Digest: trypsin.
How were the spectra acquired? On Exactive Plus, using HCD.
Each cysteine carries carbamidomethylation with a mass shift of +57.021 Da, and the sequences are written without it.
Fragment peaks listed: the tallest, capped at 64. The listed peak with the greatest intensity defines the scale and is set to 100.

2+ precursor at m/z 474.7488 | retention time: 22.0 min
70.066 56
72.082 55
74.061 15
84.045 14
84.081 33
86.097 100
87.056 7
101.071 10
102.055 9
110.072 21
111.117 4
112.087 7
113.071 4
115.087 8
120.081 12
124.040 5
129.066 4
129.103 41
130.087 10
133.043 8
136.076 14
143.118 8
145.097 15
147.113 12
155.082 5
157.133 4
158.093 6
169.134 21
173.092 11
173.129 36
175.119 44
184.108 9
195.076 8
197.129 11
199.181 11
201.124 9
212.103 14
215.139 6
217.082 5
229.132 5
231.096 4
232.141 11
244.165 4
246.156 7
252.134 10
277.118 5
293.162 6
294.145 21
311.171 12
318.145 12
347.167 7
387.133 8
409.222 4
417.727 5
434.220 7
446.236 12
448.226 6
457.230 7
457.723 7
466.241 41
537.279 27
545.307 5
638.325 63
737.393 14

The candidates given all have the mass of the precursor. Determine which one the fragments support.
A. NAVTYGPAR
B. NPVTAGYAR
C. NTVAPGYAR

B: NPVTAGYAR.

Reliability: confident
Matched peaks: y_1+ 175.12, y_2+ 246.16, y_3+ 409.22, y_4+ 466.24, y_5+ 537.28, y_6+ 638.33, y_7+ 737.39, y_8++ 417.73, b_2+ 212.10, b_3+ 311.17, y_1-NH3+ 158.09, y_2-NH3+ 229.13, b_2-NH3+ 195.08, b_3-H2O+ 293.16, b_3-NH3+ 294.15, a_1+ 87.06, a_2+ 184.11, AG-CO internal 101.07, AG internal 129.07, TA-CO internal 145.10, TA-H2O internal 155.08, PV-CO internal 169.13, TA internal 173.09, VT-CO internal 173.13, PV internal 197.13, VT internal 201.12, imm. P 70.07, imm. V 72.08, imm. T 74.06, imm. R-NH3 112.09, imm. Y 136.08